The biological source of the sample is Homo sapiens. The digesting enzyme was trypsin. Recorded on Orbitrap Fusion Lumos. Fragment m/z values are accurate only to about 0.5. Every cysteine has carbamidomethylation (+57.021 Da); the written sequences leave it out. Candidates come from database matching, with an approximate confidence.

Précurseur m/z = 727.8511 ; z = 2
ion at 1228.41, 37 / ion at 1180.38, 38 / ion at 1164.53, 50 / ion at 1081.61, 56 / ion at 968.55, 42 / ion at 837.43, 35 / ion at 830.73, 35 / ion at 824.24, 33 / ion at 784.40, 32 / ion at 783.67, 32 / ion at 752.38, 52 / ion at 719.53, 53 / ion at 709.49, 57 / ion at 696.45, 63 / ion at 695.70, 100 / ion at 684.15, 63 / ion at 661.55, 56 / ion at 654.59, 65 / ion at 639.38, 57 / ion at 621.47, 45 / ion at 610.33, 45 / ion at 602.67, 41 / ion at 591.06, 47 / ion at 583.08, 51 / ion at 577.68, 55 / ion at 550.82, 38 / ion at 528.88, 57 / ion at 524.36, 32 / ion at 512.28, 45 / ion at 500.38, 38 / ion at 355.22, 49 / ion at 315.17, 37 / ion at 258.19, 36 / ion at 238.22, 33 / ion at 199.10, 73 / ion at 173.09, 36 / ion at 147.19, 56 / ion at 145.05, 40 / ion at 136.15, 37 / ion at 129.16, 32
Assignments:
- 129.16: y1-H2O
- 147.19: y1
- 258.19: b2
- 315.17: b3
- 684.15: y5
- 1180.38: b10
Candidates:
1) EQGKEQAM[Oxidation]FDKK - very likely
Modifications: oxidation on M8 | Calculated monoisotopic mass: 1453.6871 Da | Precursor mass error: +0.4 ppm | Backbone bonds with an ion: 5 of 11 | Precursor neutral mass: 1453.688 Da | Residues the ladder does not order: E1-Q2, K4-A7, M8-D10